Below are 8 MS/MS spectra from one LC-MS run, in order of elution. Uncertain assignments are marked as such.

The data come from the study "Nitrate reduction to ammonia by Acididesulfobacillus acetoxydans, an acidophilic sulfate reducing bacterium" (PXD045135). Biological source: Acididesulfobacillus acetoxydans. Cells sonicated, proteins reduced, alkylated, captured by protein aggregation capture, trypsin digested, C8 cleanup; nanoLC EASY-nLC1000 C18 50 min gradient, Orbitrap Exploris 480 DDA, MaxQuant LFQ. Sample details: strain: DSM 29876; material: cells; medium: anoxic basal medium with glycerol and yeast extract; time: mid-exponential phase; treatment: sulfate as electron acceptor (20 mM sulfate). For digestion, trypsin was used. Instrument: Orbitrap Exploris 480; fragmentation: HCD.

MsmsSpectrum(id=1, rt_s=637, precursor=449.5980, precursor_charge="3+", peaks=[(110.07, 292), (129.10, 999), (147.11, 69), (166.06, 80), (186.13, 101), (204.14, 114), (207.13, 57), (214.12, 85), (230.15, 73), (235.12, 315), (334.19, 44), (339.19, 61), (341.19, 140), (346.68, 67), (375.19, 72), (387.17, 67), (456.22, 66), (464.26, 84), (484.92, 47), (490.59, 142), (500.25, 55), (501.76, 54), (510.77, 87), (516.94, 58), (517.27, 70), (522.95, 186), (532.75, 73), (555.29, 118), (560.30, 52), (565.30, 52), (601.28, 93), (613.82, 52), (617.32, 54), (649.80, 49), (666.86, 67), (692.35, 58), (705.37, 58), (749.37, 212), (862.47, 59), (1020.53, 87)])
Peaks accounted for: none made
Likeliest peptide: unassigned
Seems to contain ions of: TKPHVNVGTIGHVDHGK, 4+, precursor 449.75. Ions: y1 147.11, y2 204.14, b2 230.15, y3 341.19, y4 456.22, b4 464.26, y5 555.29, y6 692.35, y7 749.37

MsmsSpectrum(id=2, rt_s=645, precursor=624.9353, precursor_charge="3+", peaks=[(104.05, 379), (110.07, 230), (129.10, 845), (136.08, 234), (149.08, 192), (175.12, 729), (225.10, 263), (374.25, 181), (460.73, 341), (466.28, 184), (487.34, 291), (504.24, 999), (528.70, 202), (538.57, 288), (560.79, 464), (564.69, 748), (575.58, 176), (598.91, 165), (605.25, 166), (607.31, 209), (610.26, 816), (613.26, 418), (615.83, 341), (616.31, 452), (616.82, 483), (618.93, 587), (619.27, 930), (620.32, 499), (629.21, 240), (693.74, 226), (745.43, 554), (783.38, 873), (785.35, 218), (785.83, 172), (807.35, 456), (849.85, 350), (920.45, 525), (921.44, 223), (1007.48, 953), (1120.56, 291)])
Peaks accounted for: none made
Likeliest peptide: unassigned

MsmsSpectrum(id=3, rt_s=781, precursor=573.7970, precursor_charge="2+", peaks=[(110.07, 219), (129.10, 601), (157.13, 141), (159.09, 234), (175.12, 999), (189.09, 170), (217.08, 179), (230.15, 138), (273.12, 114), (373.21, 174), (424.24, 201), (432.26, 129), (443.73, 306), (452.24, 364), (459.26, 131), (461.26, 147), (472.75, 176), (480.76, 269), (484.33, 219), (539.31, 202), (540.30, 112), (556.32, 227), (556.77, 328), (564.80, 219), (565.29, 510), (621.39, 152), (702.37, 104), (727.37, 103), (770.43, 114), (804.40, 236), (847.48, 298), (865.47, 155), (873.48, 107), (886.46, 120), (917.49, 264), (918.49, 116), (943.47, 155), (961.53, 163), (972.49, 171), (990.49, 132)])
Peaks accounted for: none made
Likeliest peptide: unassigned

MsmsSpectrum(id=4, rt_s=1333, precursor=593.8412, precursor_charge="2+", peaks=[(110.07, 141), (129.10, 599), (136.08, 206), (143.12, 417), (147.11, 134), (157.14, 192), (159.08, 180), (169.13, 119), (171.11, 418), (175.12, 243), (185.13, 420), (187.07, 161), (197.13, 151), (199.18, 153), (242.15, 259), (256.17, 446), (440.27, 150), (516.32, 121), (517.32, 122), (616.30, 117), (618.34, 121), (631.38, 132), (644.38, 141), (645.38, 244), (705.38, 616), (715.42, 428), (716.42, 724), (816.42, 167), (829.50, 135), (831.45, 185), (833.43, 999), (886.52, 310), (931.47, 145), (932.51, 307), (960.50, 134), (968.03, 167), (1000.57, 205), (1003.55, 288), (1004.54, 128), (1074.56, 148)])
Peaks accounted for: none made
Likeliest peptide: not identified

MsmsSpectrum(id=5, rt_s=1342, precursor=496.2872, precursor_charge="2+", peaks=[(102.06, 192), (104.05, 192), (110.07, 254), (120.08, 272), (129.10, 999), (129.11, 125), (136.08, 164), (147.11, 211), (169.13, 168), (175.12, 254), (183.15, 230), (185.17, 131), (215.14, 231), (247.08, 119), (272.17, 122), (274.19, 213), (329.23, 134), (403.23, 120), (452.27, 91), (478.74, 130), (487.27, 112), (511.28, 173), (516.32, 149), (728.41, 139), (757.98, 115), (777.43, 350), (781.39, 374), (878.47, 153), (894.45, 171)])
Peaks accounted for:
m/z 102.06: imm(E)
m/z 120.08: imm(F)
m/z 129.11: imm(R)
m/z 175.12: y1
m/z 215.14: b2
m/z 403.23: y3
m/z 487.27: precursor-H2O++
m/z 516.32: y4
m/z 777.43: y6
m/z 878.47: y7
Likeliest peptide: LTNFIVER
P(correct): 0.90

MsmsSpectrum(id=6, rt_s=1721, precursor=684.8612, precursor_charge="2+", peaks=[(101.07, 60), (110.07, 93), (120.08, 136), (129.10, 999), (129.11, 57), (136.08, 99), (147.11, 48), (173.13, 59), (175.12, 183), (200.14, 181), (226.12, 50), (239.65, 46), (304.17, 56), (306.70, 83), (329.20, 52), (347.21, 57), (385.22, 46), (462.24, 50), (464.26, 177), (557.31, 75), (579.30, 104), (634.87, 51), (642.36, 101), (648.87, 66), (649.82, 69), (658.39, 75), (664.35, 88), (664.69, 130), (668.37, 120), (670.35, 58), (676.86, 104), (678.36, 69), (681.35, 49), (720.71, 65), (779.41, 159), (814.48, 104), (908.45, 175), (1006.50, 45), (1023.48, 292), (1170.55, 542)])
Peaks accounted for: none made
Likeliest peptide: unassigned
Seems to contain ions of: AKFDETVDAAFR, 2+, precursor 685.34. Ions: y1 175.12, b2 200.14, b3 347.21, y4 464.26, y6 678.36, y7 779.41, y8 908.45, y9 1023.48, y10 1170.55

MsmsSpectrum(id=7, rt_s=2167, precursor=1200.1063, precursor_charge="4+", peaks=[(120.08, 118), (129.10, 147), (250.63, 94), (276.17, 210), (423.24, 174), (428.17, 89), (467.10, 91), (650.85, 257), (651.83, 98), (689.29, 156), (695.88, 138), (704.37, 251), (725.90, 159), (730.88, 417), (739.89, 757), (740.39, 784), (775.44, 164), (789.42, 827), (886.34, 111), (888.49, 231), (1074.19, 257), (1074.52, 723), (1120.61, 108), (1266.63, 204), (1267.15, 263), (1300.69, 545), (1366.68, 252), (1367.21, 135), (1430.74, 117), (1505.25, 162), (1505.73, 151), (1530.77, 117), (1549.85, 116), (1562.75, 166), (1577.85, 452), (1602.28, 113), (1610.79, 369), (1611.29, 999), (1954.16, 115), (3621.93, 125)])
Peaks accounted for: none made
Likeliest peptide: unassigned

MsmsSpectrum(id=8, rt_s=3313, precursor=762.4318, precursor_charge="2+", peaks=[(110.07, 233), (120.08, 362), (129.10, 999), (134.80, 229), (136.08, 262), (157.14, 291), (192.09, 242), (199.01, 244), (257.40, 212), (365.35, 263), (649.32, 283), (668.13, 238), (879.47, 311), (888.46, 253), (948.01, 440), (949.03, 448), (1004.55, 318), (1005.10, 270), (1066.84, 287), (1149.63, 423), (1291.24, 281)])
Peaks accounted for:
m/z 136.08: imm(Y)
m/z 1149.63: b9
Likeliest peptide: KM[Oxidation]VDLAYRRLSR
P(correct): 0.60
Also possible: another sequence or form (0.40)